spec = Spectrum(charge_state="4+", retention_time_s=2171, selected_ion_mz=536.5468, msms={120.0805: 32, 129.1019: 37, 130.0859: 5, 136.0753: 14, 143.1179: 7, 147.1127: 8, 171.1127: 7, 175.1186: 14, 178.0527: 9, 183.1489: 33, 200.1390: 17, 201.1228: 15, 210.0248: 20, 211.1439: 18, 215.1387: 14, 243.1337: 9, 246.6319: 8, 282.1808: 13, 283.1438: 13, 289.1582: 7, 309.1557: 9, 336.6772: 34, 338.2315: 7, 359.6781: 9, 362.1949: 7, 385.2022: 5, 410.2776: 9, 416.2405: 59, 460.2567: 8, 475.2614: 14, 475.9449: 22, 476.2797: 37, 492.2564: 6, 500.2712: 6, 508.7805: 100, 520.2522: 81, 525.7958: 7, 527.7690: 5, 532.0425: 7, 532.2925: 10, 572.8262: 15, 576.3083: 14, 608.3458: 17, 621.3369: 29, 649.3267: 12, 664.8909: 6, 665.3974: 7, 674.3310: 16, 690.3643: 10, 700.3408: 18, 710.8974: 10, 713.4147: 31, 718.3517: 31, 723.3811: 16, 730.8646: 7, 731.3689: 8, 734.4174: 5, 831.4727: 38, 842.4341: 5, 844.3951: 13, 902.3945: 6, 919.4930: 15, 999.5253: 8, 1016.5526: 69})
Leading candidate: DRTFPTPIAKPPVFTGKDR
ID confidence: 99%
Modified residues: none
Chemical formula: C98H155N27O27
Precursor error: -0.2 ppm
Backbone bonds with an ion: 12 of 18
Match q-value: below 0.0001
Organism: Mus musculus
Precursor neutral mass: 2142.158 Da
Order taken from the database: D1-F4, P12-V13, G16-D18
Ion assignments: 175.12 = y1, 475.26 = y4, 576.31 = y5, 723.38 = y6, 362.19 = y6 2+, 919.49 = y8, 460.26 = y8 2+, 1016.55 = y9, 508.78 = y9 2+, 572.83 = y10 2+, 608.35 = y11 2+, 664.89 = y12 2+, 713.41 = y13 2+, 475.94 = y13 3+, 520.25 = b4, 309.16 = b5 2+, 718.35 = b6, 359.68 = b6 2+, 999.53 = b9, 500.27 = b9 2+, 710.90 = b13 2+, 700.34 = b6-H2O, 492.26 = a4, 532.04 = precursor-H2O 4+, 532.29 = precursor-NH3 4+, 183.15 = internal PI-CO, 200.14 = internal AK, 211.14 = internal PI, 282.18 = internal PIA, 410.28 = internal PIAK, 120.08 = imm(F), 476.28 = y13 3+ isotope, 665.40 = y12 2+ isotope

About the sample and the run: Sample source (organism): Mus musculus. Recorded for this sample: material: keratinocytes; genotype: Cre-inducible TurboID-MAP3K1 transgenic. The peptides come from proteins digested with trypsin. Note that the data were acquired on Orbitrap Eclipse with HCD fragmentation.